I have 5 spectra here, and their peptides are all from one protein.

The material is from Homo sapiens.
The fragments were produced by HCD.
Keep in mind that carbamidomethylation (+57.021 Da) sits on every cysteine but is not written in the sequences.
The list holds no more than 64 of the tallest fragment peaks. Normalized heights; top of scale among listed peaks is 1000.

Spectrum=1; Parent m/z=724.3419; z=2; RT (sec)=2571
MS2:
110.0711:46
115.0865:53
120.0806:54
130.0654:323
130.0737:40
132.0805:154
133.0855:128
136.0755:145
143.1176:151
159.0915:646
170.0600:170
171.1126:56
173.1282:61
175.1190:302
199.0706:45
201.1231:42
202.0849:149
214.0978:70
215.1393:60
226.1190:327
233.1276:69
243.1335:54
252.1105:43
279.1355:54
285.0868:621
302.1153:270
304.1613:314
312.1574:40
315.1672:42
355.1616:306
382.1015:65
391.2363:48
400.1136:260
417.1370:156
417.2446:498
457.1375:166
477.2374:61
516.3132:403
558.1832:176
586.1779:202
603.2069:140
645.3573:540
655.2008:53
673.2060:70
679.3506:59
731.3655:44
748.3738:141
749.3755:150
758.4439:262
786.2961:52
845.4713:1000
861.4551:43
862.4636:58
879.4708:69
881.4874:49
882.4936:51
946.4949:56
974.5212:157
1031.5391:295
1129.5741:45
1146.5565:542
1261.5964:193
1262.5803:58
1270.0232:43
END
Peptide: WDDGESLEVLER (prob. 0.99)
Peak assignments: 159.0915 = imm(W), 173.1282 = internal SL-CO, 175.1190 = y1, 201.1231 = internal SL, 215.1393 = internal LE-CO, 243.1335 = internal LE, 302.1153 = b2, 304.1613 = y2, 417.1370 = b3, 417.2446 = y3, 516.3132 = y4, 603.2069 = b5, 645.3573 = y5, 758.4439 = y6, 845.4713 = y7, 974.5212 = y8, 1031.5391 = y9, 1146.5565 = y10, 1261.5964 = y11

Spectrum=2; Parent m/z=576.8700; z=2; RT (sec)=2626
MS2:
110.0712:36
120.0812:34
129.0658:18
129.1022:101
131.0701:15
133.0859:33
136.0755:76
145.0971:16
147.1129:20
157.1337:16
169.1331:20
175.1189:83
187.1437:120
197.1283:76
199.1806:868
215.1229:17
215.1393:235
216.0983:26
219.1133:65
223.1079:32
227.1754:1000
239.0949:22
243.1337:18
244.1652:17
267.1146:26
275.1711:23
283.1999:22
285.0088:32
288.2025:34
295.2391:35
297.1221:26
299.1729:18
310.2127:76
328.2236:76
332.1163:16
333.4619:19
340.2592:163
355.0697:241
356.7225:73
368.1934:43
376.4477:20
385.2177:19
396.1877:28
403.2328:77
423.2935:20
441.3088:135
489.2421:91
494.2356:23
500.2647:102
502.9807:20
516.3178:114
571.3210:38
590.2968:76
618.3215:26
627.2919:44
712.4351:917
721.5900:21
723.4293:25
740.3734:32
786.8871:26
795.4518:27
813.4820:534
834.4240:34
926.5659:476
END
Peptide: LLITPVLQAGK (prob. 0.99)
Peak assignments: 129.0658 = internal AG, 129.1022 = y1-H2O, 147.1129 = y1, 169.1331 = internal PV-CO, 187.1437 = internal IT-CO, 197.1283 = internal PV, 199.1806 = a2, 215.1393 = internal IT, 227.1754 = b2, 275.1711 = y3, 310.2127 = internal PVL, 328.2236 = internal LIT, 340.2592 = b3, 356.7225 = y7(2+), 385.2177 = y4-H2O, 403.2328 = y4, 423.2935 = b4-H2O, 441.3088 = b4, 516.3178 = y5, 712.4351 = y7, 813.4820 = y8, 926.5659 = y9

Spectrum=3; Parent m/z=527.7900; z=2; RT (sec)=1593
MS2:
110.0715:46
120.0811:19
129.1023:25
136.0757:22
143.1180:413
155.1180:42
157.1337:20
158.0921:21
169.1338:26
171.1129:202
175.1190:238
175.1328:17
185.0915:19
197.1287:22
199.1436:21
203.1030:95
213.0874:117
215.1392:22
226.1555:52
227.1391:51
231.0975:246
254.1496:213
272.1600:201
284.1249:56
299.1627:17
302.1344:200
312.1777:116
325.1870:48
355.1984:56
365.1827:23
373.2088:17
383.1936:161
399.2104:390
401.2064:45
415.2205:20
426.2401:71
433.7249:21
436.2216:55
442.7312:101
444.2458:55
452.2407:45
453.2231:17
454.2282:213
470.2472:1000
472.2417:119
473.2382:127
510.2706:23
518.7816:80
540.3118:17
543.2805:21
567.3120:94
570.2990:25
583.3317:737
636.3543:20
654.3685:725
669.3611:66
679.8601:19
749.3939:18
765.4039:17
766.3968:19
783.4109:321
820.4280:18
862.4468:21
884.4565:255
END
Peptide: GLTEAIASHR (prob. 0.90)
Peak assignments: 110.0715 = imm(H), 143.1180 = a2, 158.0921 = y1-NH3, 171.1129 = b2, 175.1190 = y1, 197.1287 = internal LT-H2O, 203.1030 = internal TE-CO, 213.0874 = internal TE-H2O, 215.1392 = internal LT, 231.0975 = internal TE, 254.1496 = b3-H2O, 272.1600 = b3, 284.1249 = internal TEA-H2O, 302.1344 = internal TEA, 312.1777 = y2, 373.2088 = a4, 383.1936 = b4-H2O, 399.2104 = y3, 401.2064 = b4, 415.2205 = internal LTEA, 433.7249 = y8-H2O(2+), 442.7312 = y8(2+), 444.2458 = a5, 452.2407 = y4-H2O, 453.2231 = y4-NH3, 454.2282 = b5-H2O, 470.2472 = y4, 472.2417 = b5, 518.7816 = precursor-H2O(2+), 567.3120 = b6-H2O, 583.3317 = y5, 636.3543 = y6-H2O, 654.3685 = y6, 765.4039 = y7-H2O, 783.4109 = y7, 862.4468 = b9-H2O, 884.4565 = y8

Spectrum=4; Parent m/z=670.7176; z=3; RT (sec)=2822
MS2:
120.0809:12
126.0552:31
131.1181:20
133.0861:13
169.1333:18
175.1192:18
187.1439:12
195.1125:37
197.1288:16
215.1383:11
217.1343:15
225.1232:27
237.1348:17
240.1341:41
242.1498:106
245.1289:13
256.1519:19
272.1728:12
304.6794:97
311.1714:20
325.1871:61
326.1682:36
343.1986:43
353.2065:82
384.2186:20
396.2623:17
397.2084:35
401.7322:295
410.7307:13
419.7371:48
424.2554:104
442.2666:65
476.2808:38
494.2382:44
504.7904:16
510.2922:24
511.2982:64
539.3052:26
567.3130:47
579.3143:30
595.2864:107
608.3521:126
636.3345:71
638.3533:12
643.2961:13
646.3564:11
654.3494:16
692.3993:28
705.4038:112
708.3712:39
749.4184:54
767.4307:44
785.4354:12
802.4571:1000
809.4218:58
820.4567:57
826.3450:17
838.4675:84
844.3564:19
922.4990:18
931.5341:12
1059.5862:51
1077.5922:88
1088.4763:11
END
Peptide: LQTVPVEALGSLPPPPAAPR (prob. 0.99)
Peak assignments: 169.1333 = internal VP-CO, 175.1192 = y1, 195.1125 = internal PP, 197.1288 = internal VP, 225.1232 = b2-NH3, 240.1341 = internal PAA, 242.1498 = b2, 256.1519 = y5(2+), 272.1728 = y2, 304.6794 = y6(2+), 325.1871 = b3-H2O, 326.1682 = b3-NH3, 343.1986 = b3, 353.2065 = y7(2+), 397.2084 = internal PVEA, 401.7322 = y8(2+), 424.2554 = b4-H2O, 442.2666 = b4, 510.2922 = internal PVEAL, 511.2982 = y5, 567.3130 = internal PVEALG, 608.3521 = y6, 705.4038 = y7, 749.4184 = b7-H2O, 767.4307 = b7, 785.4354 = y8-NH3, 802.4571 = y8, 820.4567 = b8-H2O, 838.4675 = b8, 1059.5862 = y11, 1077.5922 = b11-H2O

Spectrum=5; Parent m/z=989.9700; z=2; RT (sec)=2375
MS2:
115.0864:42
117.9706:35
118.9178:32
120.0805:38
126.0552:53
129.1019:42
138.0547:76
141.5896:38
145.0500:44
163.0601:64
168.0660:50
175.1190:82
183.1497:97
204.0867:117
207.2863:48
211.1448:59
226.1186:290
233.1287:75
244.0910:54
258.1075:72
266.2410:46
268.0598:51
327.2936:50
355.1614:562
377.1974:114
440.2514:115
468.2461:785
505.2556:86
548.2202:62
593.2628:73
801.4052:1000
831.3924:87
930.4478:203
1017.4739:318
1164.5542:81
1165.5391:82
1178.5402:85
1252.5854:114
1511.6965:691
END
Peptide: LPQEPYSFSEPAQQAMR (prob. 0.99)
Peak assignments: 120.0805 = imm(F), 175.1190 = y1, 183.1497 = a2, 211.1448 = b2, 226.1186 = internal PQ, 258.1075 = internal QE, 355.1614 = internal PQE, 377.1974 = y3, 440.2514 = a4, 468.2461 = b4, 505.2556 = y4, 801.4052 = y7, 930.4478 = y8, 1017.4739 = y9, 1164.5542 = y10, 1178.5402 = b10, 1511.6965 = y13

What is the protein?
Lysosomal alpha-glucosidase (GAA, P10253).

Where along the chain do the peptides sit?
GLTEAIASHR (576-585), LPQEPYSFSEPAQQAMR (680-696), LLITPVLQAGK (750-760), LQTVPVEALGSLPPPPAAPR (775-794), WDDGESLEVLER (859-870).

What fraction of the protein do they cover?
Of 952 residues, they cover 70 (7%).